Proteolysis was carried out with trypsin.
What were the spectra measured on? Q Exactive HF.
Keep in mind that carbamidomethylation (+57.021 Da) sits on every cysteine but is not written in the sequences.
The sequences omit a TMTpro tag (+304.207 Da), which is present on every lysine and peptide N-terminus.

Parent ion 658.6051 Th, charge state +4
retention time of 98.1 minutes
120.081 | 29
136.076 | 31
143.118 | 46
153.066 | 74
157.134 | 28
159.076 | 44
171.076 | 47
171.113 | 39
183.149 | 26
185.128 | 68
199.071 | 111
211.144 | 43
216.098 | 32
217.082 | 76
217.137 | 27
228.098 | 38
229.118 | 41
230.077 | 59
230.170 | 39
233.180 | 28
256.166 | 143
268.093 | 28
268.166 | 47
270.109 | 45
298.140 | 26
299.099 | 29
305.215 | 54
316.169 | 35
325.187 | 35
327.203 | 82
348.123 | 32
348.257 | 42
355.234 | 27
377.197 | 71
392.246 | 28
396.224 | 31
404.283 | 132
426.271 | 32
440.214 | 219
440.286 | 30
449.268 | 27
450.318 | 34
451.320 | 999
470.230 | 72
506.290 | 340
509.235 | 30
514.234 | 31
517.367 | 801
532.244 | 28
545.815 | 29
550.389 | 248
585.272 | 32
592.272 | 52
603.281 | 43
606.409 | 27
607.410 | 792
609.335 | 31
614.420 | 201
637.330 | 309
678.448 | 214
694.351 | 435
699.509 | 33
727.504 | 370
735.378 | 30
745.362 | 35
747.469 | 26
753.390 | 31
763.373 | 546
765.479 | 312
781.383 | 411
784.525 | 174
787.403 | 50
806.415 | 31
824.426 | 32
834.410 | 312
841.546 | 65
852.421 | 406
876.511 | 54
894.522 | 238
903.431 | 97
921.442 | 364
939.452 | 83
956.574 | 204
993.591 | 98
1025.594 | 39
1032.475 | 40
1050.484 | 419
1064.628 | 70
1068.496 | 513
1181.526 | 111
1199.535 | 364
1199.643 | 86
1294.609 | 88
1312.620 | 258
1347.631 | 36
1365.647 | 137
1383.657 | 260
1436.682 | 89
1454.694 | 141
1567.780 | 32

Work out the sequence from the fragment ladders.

The precursor ion (m/z 658.6051, charge 4+) has a neutral mass of 2630.391 Da.

The y ions, taken from the C-terminus, build up from water plus a proton (19.018):
y1 451.320: +432.302 = K(+304.21)
y2 550.389: +99.069 = V
y3 607.410: +57.021 = G
y4 678.448: +71.038 = A
y5 765.479: +87.031 = S
y6 894.522: +129.043 = E
y7 993.591: +99.069 = V
y8 1064.628: +71.037 = A
Last y ion to whole peptide (MH+): 1566.77 = a stretch that the mass alone does not identify

Starting from a proton (1.007), the b series reads from the N-terminus:
b1 392.246: +391.239 = S with the terminal +304.21
b2 449.268: +57.022 = G
b3 506.290: +57.022 = G
b4 637.330: +131.040 = M
b5 694.351: +57.021 = G
b6 781.383: +87.032 = S
b7 852.421: +71.038 = A
b8 939.452: +87.031 = S
b9 1068.496: +129.044 = E
b10 1199.535: +131.039 = M
b11 1312.620: +113.085 = L/I
b12 1383.657: +71.037 = A
b13 1454.694: +71.037 = A
b14 1567.780: +113.086 = L/I

Answer: the peptide is SGGMGSASEMLAALAVESAGVK, with calculated mass 2630.390 Da. The steps do not tell L from I, so the letters chosen there are not shown by the ladders.

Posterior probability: 99%
Fragment assignments: 143.118 [internal AV-CO], 157.134 [internal LA-CO], 159.076 [internal SA], 171.113 [internal AV], 185.128 [internal LA], 199.071 [internal SE-H2O], 216.098 [internal GSA], 217.082 [internal SE], 229.118 [internal VE], 256.166 [internal LAA], 305.215 [whole tag], 316.169 [internal MLA], 327.203 [internal AALA], 348.123 [internal SEM], 355.234 [internal ALAV], 392.246 [b1+], 449.268 [b2+], 451.320 [y1+], 506.290 [b3+], 550.389 [y2+], 607.410 [y3+], 609.335 [a4+], 637.330 [b4+], 678.448 [y4+], 694.351 [b5+], 747.469 [y5-H2O+], 753.390 [a6+], 763.373 [b6-H2O+], 765.479 [y5+], 781.383 [b6+], 824.426 [a7+], 834.410 [b7-H2O+], 852.421 [b7+], 876.511 [y6-H2O+], 894.522 [y6+], 921.442 [b8-H2O+], 939.452 [b8+], 993.591 [y7+], 1050.484 [b9-H2O+], 1064.628 [y8+], 1068.496 [b9+], 1181.526 [b10-H2O+], 1199.535 [b10+], 1294.609 [b11-H2O+], 1312.620 [b11+], 1365.647 [b12-H2O+], 1383.657 [b12+], 1436.682 [b13-H2O+], 1454.694 [b13+], 1567.780 [b14+]